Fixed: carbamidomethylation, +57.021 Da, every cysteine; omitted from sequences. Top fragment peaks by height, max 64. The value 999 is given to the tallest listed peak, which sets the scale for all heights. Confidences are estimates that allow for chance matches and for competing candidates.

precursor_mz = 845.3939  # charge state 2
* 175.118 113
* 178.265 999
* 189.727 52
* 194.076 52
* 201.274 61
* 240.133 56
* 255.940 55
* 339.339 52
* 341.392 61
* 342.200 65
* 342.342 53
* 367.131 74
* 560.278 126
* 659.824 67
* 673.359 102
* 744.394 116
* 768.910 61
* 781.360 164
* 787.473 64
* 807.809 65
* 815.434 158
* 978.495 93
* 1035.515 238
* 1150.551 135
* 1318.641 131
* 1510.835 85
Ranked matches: {"EANGPADGYAAIAQADR": 0.99}
Mods: none
Chemical formula: C70H108N22O27
Backbone bonds with an ion: 9 of 16
Observed mass: 1688.773 Da
Residues the ladder does not order: E1-G4, P5-A6, A13-D16
Peaks accounted for:
  175.12 y1+
  560.28 y5+
  659.82 y13++
  673.36 y6+
  744.39 y7+
  815.43 y8+
  978.50 y9+
  1035.52 y10+
  1150.55 y11+
  1318.64 y13+

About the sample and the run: Experimental condition: organism: Papio (baboon). The digest was prepared with trypsin. The fragmentation method was HCD, and the measurements were made on Orbitrap Fusion Lumos.